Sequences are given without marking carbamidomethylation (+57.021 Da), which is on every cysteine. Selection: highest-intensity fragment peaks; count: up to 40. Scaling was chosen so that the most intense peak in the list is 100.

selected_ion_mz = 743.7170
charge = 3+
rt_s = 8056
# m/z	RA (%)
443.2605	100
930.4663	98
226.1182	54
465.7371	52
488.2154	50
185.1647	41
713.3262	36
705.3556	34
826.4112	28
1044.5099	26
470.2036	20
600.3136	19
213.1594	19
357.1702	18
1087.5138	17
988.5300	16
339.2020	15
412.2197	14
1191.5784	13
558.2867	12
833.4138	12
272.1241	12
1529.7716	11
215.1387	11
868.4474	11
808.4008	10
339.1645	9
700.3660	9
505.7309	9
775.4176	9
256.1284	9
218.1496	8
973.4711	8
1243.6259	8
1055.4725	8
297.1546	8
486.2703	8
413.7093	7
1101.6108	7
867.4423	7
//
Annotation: 185.1647 a2 | 213.1594 b2 | 218.1496 y2 | 226.1182 int(PQ) | 256.1284 int(PGT) | 297.1546 int(PQA) | 339.2020 int(PQL) | 443.2605 y4 | 465.7371 y8++ | 486.2703 int(PQLF) | 488.2154 int(PQFD) | 558.2867 y5 | 600.3136 int(PQLFN) | 700.3660 b7 | 705.3556 y6 | 713.3262 int(PQFDPQ) | 833.4138 y7 | 930.4663 y8 | 1044.5099 y9 | 1191.5784 y10 | 1529.7716 y13
Peptide candidates: {"VLPGTTMPQLFNPQFDPQAK": "99%"}
Chemical formula: C102H157N25O29S
Mass error: -0.4 ppm
Bonds covered: 10 of 19
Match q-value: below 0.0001
From protein: Cytochrome c (cyc, O66458)
Position in protein: 165-184
Organism: Aquifex aeolicus
Neutral mass: 2228.129 Da
Stretches of unproven order: V1-L2, P3-M7, P8-L10, P17-Q18, A19-K20
Looks chimeric with: VGDLLNVETDILGK (2+, m/z 743.41): 272.1241 b3 | 775.4176 y7 | 988.5300 y9 | 1101.6108 y10

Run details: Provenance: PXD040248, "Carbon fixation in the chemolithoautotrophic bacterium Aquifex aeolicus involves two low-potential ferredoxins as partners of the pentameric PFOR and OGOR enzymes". Sample species: Aquifex aeolicus. Sample details: strain: VF5; material: cells; medium: SME mineral medium with thiosulfate under H2/CO2; time: late exponential phase; extract: total protein extract (5% SDS), S-Trap digestion. The proteins underwent trypsin digestion. For these measurements the instrument was Q Exactive and fragmentation was done by HCD.